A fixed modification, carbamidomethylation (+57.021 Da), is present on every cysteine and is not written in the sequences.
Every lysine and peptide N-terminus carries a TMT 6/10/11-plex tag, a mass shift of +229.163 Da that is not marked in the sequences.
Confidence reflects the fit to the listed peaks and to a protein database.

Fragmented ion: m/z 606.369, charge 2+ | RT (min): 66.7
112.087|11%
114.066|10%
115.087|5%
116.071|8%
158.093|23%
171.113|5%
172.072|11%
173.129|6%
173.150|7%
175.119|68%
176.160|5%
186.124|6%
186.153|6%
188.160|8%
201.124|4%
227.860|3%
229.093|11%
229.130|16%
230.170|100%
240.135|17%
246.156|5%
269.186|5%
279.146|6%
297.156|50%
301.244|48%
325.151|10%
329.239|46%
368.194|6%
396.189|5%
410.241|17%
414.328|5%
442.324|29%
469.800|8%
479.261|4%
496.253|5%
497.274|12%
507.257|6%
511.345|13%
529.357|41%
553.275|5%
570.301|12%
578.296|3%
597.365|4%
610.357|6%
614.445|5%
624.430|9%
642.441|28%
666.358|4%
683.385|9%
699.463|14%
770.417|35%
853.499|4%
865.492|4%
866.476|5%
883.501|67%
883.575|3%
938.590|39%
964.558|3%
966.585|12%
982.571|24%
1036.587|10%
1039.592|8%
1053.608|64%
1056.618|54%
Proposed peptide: VLSIGD(-h2o)GIAR, probability 85%; else other, probability 15%
PTMs: dehydration on D6
Molecular formula: C51[13C]4H95N14[15N]O15
Monoisotopic mass: 1210.7237 Da
Matched intensity: 64%
Cleavages seen: 8 of 9
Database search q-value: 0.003
Observed mass: 1210.723 Da
Order not fixed by the main ion series: D6-G7
Peak assignments: 175.119 y1, 246.156 y2, 570.301 y6, 683.385 y7, 770.417 y8, 883.501 y9, 329.239 b1, 442.324 b2, 529.357 b3, 642.441 b4, 699.463 b5, 853.499 b7, 966.585 b8, 158.093 y1-17, 229.130 y2-17, 496.253 y5-17, 553.275 y6-17, 666.358 y7-17, 865.492 y9-18, 866.476 y9-17, 511.345 b3-18, 624.430 b4-18, 301.244 a1, 414.328 a2, 614.445 a4, 938.590 a8, 597.365 precursor-18(2+), 171.113 internal IG, 173.129 internal LS-28, 201.124 internal LS, 325.151 internal IGD(-h2o)G, 112.087 immonium R-17, 230.170 tag ion

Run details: The sample comes from Drosophila melanogaster. Recorded for this sample: extract: iPOND streptavidin pull-down of EdU-labelled nascent chromatin; multiplexed conditions: EdU pulse and thymidine chase replicates. Proteolysis was carried out with trypsin. Fragmentation | HCD.